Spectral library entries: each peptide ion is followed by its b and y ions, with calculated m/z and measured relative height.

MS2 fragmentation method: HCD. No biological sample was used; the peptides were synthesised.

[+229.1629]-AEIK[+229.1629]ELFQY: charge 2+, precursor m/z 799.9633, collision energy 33
709.426 (I=100) [b8(2+)]; 645.397 (I=89) [b7(2+)]; 571.863 (I=68) [b6(2+)]; 515.321 (I=52) [b5(2+)];
430.250 (I=20) [b2]; 301.207 (I=13) [b1]; 450.800 (I=12) [b4(2+)]; 543.334 (I=9) [b3];
1056.593 (I=7) [y6]; 1142.719 (I=7) [b6]; 1029.635 (I=6) [b5]; 1169.677 (I=6) [y7];
310.140 (I=5) [y2]; 1289.787 (I=5) [b7]; 1298.719 (I=5) [y8]; 900.592 (I=3) [b4];
457.208 (I=2) [y3]

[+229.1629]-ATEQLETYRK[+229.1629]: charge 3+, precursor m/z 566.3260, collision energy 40
376.276 (I=100) [y1]; 659.356 (I=84) [b4]; 531.298 (I=61) [b3]; 772.440 (I=60) [b5];
398.748 (I=32) [y4(2+)]; 301.207 (I=25) [b1]; 901.483 (I=22) [b6]; 402.255 (I=21) [b2];
583.840 (I=21) [y7(2+)]; 698.885 (I=18) [y9(2+)]; 661.351 (I=12) [b9(2+)]; 796.488 (I=12) [y4];
648.361 (I=11) [y8(2+)]; 1038.615 (I=9) [y6]; 1002.531 (I=7) [b7]; 1165.594 (I=6) [b8];
348.224 (I=5) [y3(2+)]; 519.811 (I=5) [y6(2+)]; 925.530 (I=5) [y5]

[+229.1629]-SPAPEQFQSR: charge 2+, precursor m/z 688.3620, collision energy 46
485.292 (I=100) [b3]; 317.202 (I=74) [b1]; 175.119 (I=55) [y1]; 711.387 (I=31) [b5];
665.337 (I=30) [y5]; 891.432 (I=23) [y7]; 1059.522 (I=22) [y9]; 262.151 (I=18) [y2];
537.278 (I=14) [y4]; 839.446 (I=14) [b6]; 390.210 (I=11) [y3]; 794.379 (I=8) [y6];
962.469 (I=7) [y8]; 414.255 (I=6) [b2]; 446.220 (I=3) [y7(2+)]; 582.345 (I=1) [b4];
986.514 (I=1) [b7]

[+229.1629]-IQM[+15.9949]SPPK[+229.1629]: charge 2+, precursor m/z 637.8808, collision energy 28
570.381 (I=100) [y3]; 343.254 (I=79) [b1]; 705.380 (I=58) [b4]; 657.413 (I=41) [y4];
471.313 (I=35) [b2]; 932.507 (I=32) [y6]; 618.348 (I=28) [b3]; 804.449 (I=17) [y5];
376.276 (I=15) [y1]; 473.328 (I=11) [y2]; 466.757 (I=6) [y6(2+)]

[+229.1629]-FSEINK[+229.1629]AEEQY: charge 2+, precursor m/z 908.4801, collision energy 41
593.313 (I=100) [b3]; 377.239 (I=51) [b1]; 464.271 (I=34) [b2]; 706.397 (I=30) [b4];
820.440 (I=29) [b5]; 589.353 (I=16) [b6(2+)]; 689.393 (I=14) [b8(2+)]; 624.871 (I=11) [b7(2+)];
753.914 (I=8) [b9(2+)]; 996.520 (I=6) [y6]; 1110.563 (I=5) [y7]; 1223.647 (I=5) [y8];
182.081 (I=4) [y1]; 1352.690 (I=4) [y9]; 817.943 (I=2) [b10(2+)]; 1177.698 (I=2) [b6];
1248.735 (I=1) [b7]

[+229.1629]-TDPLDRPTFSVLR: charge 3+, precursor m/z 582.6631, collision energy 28
446.245 (I=100) [b2]; 650.872 (I=96) [y11(2+)]; 488.290 (I=14) [y8(2+)]; 175.119 (I=11) [y1];
464.258 (I=11) [b6(2+)]; 819.472 (I=7) [y7]; 729.893 (I=5) [b11(2+)]; 771.409 (I=5) [b5];
786.435 (I=4) [b12(2+)]; 410.240 (I=2) [y7(2+)]; 543.298 (I=2) [b3]

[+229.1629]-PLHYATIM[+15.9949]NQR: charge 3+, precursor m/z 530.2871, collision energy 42
440.307 (I=100) [b2]; 289.187 (I=41) [b3(2+)]; 577.366 (I=41) [b3]; 370.718 (I=13) [b4(2+)];
175.119 (I=9) [y1]; 406.237 (I=7) [b5(2+)]; 417.220 (I=7) [y3]; 564.256 (I=5) [y4];
303.178 (I=3) [y2]; 327.223 (I=3) [b1]; 778.388 (I=3) [y6]; 849.425 (I=3) [y7];
456.761 (I=2) [b6(2+)]; 677.340 (I=2) [y5]; 740.429 (I=2) [b4]; 811.466 (I=1) [b5]

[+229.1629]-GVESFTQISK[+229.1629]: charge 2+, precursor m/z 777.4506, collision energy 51
287.192 (I=100) [b1]; 515.303 (I=67) [b3]; 386.260 (I=44) [b2]; 602.335 (I=42) [b4];
463.308 (I=19) [y2]; 749.403 (I=14) [b5]; 376.276 (I=13) [y1]; 850.451 (I=8) [b6];
576.392 (I=4) [y3]; 978.509 (I=3) [b7]

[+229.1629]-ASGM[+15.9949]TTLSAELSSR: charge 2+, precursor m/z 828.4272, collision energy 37
963.511 (I=100) [y9]; 301.207 (I=74) [b1]; 462.267 (I=72) [y4]; 175.119 (I=52) [y1];
388.239 (I=37) [b2]; 1064.558 (I=35) [y10]; 862.463 (I=33) [y8]; 445.261 (I=31) [b3];
749.379 (I=27) [y7]; 662.347 (I=21) [y6]; 262.151 (I=14) [y2]; 349.183 (I=14) [y3];
1065.545 (I=14) [b9]; 794.392 (I=12) [b6]; 591.310 (I=10) [y5]; 592.296 (I=9) [b4];
1194.587 (I=9) [b10]; 907.476 (I=8) [b7]; 994.508 (I=6) [b8]; 693.344 (I=5) [b5];
1355.647 (I=5) [y13]; 1268.615 (I=2) [y12]; 1394.703 (I=2) [b12]; 1211.594 (I=1) [y11];
1307.671 (I=1) [b11]

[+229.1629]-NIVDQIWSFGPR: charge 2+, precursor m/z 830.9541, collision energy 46
344.213 (I=100) [b1]; 671.393 (I=60) [b4]; 457.297 (I=56) [b2]; 799.451 (I=34) [b5];
175.119 (I=23) [y1]; 990.516 (I=21) [y8]; 556.366 (I=19) [b3]; 272.172 (I=13) [y2];
329.193 (I=13) [y3]; 476.262 (I=10) [y4]; 563.294 (I=8) [y5]; 912.535 (I=8) [b6];
749.373 (I=6) [y6]; 862.457 (I=6) [y7]; 1105.542 (I=4) [y9]